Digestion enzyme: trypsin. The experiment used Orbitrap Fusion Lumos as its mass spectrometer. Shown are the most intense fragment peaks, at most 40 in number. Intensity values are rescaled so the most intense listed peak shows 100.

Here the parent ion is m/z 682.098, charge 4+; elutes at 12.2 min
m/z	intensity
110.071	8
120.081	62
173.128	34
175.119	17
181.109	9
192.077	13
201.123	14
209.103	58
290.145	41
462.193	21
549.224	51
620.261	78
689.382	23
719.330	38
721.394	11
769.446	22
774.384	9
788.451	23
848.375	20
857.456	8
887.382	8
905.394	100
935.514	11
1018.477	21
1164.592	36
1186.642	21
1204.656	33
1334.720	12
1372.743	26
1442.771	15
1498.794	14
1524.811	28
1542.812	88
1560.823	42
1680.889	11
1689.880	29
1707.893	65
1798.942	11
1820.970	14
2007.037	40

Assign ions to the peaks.
- 175.119: y1
- 290.145: y2
- 462.193: y4
- 549.224: y5
- 620.261: y6
- 719.330: y7
- 848.375: y8
- 905.394: y9
- 1018.477: y10
- 209.103: b2
- 769.446: b7
- 1204.656: b12
- 1372.743: b14
- 1560.823: b16
- 1707.893: b17
- 1820.970: b18
- 2007.037: b20
- 887.382: y9-H2O
- 1186.642: b12-H2O
- 1542.812: b16-H2O
- 1689.880: b17-H2O
- 181.109: a2
- 110.071: Imm-H
- 120.081: Imm-F

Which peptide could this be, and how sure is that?
#1 AHPRPPLPPGPSPASTFLGEVASGDDR: 99%